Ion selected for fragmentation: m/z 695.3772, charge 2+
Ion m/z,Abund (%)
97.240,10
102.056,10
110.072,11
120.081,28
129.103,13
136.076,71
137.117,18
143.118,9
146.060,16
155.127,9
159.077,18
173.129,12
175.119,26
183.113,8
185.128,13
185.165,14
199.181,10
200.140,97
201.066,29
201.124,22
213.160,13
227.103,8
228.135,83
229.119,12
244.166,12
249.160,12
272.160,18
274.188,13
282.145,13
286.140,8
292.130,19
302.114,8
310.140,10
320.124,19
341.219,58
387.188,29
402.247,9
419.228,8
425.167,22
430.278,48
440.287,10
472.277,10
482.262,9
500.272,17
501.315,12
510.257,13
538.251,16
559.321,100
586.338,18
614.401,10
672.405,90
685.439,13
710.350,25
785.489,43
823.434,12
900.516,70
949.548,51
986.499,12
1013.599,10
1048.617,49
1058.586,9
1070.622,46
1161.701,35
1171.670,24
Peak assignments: 175.119 [y1] | 274.188 [y2] | 430.278 [y4] | 559.321 [y5] | 672.405 [y6] | 785.489 [y7] | 900.516 [y8] | 1013.599 [y9] | 1070.622 [y10] | 1171.670 [y11] | 586.338 [y11^2] | 320.124 [b2] | 302.114 [b2-18] | 292.130 [a2] | 272.160 [int TGL] | 286.140 [int GLD] | 387.188 [int TGLD] | 102.056 [immonium E]
ID: W[Dioxidation]TGLDLIEGVVR (confidence 0.90)
Calculated mass: 1388.7300 Da; Precursor mass error: +7.1 ppm; Intensity explained: 38%; Backbone bonds with an ion: 10 of 11; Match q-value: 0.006; Species: Drosophila melanogaster; Observed mass: 1388.740 Da; Residues the ladder does not order: G9-V10

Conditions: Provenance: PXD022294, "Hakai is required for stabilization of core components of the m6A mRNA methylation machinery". Origin (species): Drosophila melanogaster. Sample conditions: strain: S2R+; material: cells; silac mix: Hakai knockdown (heavy) vs lacZ control knockdown (light), forward. Proteolysis was carried out with trypsin. Spectra were recorded on Q Exactive Plus using HCD fragmentation.